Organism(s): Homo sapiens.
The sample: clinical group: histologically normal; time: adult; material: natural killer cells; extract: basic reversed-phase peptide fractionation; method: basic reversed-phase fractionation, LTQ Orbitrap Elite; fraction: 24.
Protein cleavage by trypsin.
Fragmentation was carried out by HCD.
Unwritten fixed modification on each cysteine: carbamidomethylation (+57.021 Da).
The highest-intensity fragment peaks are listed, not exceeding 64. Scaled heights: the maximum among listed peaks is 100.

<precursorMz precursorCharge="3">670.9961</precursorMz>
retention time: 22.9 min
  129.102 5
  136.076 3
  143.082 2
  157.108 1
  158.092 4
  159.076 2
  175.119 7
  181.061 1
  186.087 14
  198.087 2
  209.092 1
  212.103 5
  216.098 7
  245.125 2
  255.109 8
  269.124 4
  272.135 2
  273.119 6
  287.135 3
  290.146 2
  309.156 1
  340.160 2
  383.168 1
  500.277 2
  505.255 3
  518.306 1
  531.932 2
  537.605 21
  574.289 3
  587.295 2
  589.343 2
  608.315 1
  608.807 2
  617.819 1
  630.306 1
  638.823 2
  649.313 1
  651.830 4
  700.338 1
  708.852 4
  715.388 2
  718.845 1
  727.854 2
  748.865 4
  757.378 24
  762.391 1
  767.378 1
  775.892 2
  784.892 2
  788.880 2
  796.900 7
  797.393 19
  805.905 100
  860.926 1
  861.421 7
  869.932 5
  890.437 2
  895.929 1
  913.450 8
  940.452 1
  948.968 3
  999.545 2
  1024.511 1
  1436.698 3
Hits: {"[+43.0058]-AASQPPNSSEAGRKPWER": "very high, 99%"}
Chemical formula: C84H131N29O29; Precursor error: -0.1 ppm
Marked peaks: y1-H2O = 157.11; a2 = 158.09; int. AS = 159.08; y1 = 175.12; b2 = 186.09; int. SQ-H2O = 198.09; int. PN = 212.10; int. SQ = 216.10; a3 = 245.13; b3-H2O = 255.11; b3 = 273.12; y2-NH3 = 287.14; int. PPN = 309.16; b4-H2O = 383.17; y8++ = 500.28; y4 = 587.30; y10++ = 608.32; y11++ = 651.83; y12-NH3++ = 700.34; y12++ = 708.85; y5 = 715.39; y13-NH3++ = 748.87; y13++ = 757.38; y14-H2O++ = 796.90; y14-NH3++ = 797.39; y14++ = 805.91; y15-H2O++ = 860.93; y15-NH3++ = 861.42; y15++ = 869.93; y16++ = 913.45; y17-NH3++ = 940.45; y17++ = 948.97; y8 = 999.55